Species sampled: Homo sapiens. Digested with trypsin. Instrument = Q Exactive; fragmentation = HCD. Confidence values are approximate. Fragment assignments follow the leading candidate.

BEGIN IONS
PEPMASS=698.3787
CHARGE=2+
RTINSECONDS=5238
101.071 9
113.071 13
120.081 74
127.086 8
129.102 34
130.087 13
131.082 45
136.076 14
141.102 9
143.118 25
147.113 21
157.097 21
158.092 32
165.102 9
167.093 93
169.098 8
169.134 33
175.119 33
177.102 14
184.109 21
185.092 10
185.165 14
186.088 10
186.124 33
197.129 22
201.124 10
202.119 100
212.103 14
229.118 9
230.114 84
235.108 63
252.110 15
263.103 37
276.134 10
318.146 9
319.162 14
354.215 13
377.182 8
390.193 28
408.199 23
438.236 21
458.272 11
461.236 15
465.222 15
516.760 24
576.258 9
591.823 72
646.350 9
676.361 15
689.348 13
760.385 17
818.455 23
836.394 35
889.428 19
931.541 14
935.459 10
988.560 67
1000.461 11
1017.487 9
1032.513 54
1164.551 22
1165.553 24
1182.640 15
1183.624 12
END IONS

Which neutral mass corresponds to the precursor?
Subtract 1.00728 from the m/z and multiply the result by 2: 1394.743 Da.

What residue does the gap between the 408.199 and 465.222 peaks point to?
For a gap of 57.023, the match is glycine (G), with residue mass 57.021.

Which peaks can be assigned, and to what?
* 175.119 = y(1) +R
* 458.272 = y(4) +SPV
* 818.455 = y(7) +NFV
* 931.541 = y(8) +I
* 988.560 = y(9) +G
* 1182.640 = y(10) +H[+57.0215]
* 591.823 = y(10)(2+)
* 408.199 = b(3) +NVH[+57.0215]
* 465.222 = b(4) +G
* 158.092 = y(1)-17
* 354.215 = y(3)-17
* 390.193 = b(3)-18
* 461.236 = b(8)-17(2+)
* 186.124 = a(2)
* 120.081 = immonium F

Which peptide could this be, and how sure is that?
NVH[+57.0215]GINFVSPVR
Certainty: 0.90

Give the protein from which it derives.
Dipeptidyl peptidase 1 (CTSC, P53634), residues 239 to 250.

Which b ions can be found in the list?
b3 and b4.